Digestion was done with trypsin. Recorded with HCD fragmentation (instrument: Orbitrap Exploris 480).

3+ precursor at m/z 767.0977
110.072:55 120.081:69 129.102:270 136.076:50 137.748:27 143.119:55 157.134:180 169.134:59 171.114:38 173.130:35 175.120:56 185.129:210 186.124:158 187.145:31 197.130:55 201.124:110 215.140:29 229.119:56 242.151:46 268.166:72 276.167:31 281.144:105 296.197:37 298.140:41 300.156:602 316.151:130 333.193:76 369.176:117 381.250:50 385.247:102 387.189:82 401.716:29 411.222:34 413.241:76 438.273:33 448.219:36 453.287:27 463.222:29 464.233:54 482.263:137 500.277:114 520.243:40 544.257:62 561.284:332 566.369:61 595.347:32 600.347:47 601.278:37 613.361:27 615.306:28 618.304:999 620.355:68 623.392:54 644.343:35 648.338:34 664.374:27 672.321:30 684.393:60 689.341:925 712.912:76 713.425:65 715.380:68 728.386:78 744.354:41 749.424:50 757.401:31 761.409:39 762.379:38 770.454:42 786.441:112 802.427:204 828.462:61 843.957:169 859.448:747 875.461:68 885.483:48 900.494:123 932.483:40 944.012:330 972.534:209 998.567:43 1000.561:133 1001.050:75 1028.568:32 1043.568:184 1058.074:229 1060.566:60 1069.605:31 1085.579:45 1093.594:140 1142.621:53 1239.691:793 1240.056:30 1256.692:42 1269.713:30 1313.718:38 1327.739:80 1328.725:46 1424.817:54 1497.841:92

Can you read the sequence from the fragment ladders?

Precursor: m/z 767.0977; charge: 3+; neutral mass: 2298.271 Da.

Beginning at water plus a proton (19.018), read the y ions from the C-terminus:
y1 175.120: +156.102 = R
y2 276.167: +101.047 = T
y4 464.233: +188.066 = a gap that may be G + M, or S + T (this step gives no order)
y5 561.284: +97.051 = P
y6 618.304: +57.020 = G
y7 689.341: +71.037 = A
y8 802.427: +113.086 = L/I
y9 859.448: +57.021 = G
y10 972.534: +113.086 = L/I
y11 1043.568: +71.034 = A
y12 1142.621: +99.053 = V
y13 1239.691: +97.070 = P
y15 1424.817: +185.126 = a gap that may be G + K (this step gives no order)
Step from the final y ion to the whole peptide (MH+): 874.46 = an unassigned stretch

Take a proton (1.007) as the start and read the b series from the N-terminus:
b2 185.129: +184.122 = a gap that may be A + L/I (this step gives no order)
b3 300.156: +115.027 = D
b4 413.241: +113.085 = L/I
b5 500.277: +87.036 = S
b6 613.361: +113.084 = L/I
b7 728.386: +115.025 = D
b8 875.461: +147.075 = F
b9 932.483: +57.022 = G
b10 1060.566: +128.083 = K
b12 1256.692: +196.126 = a gap that may be P + V (this step gives no order)
b13 1327.739: +71.047 = A
b15 1497.841: +170.102 = a gap that may be A + V, or G + L/I (this step gives no order)

From these steps alone: (184.122 Da)DLSLDFGKPVALGLAGP(188.066 Da)TR. Mass does not tell L from I, so L stands for either.

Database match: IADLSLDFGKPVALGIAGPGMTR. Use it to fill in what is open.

The gap of 184.122 is IA, calculated 184.121.
The gap of 188.066 is GM, calculated 188.062.
Whole peptide: calculated 2298.241 Da, measured 2298.271.

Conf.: 90%
Ion assignments: Imm-F = 120.08 | internal VA-28 = 143.12 | a2 = 157.13 | internal PV-28 = 169.13 | internal VA = 171.11 | internal LS-28 = 173.13 | y1 = 175.12 | b2 = 185.13 | internal GK = 186.12 | internal PV = 197.13 | internal LS = 201.12 | internal DL = 229.12 | internal ALG = 242.15 | internal PVA = 268.17 | y2 = 276.17 | y5(2+) = 281.14 | internal DLS-18 = 298.14 | b3 = 300.16 | internal DLS = 316.15 | internal FGK = 333.19 | internal PVAL = 381.25 | a4 = 385.25 | internal ADLS = 387.19 | y8(2+) = 401.72 | b4 = 413.24 | internal PVALG = 438.27 | internal DFGK = 448.22 | internal SLDF = 463.22 | y4 = 464.23 | b5-18 = 482.26 | b5 = 500.28 | y5-17 = 544.26 | y5 = 561.28 | b6-18 = 595.35 | y6-17 = 601.28 | b6 = 613.36 | y6 = 618.30 | y13(2+) = 620.36 | b13(2+) = 664.37 | y7-17 = 672.32 | y14(2+) = 684.39 | y7 = 689.34 | y15(2+) = 712.91 | b7 = 728.39 | b15(2+) = 749.42 | precursor-17(3+) = 761.41 | y16(2+) = 786.44 | y8 = 802.43 | y17(2+) = 843.96 | y9 = 859.45 | b8 = 875.46 | y18(2+) = 900.49 | b9 = 932.48 | y19(2+) = 944.01 | y10 = 972.53 | y20(2+) = 1000.56 | y11 = 1043.57 | y21(2+) = 1058.07 | b10 = 1060.57 | y22(2+) = 1093.59 | y12 = 1142.62 | y13 = 1239.69 | b12 = 1256.69 | b13 = 1327.74 | y15 = 1424.82 | b15 = 1497.84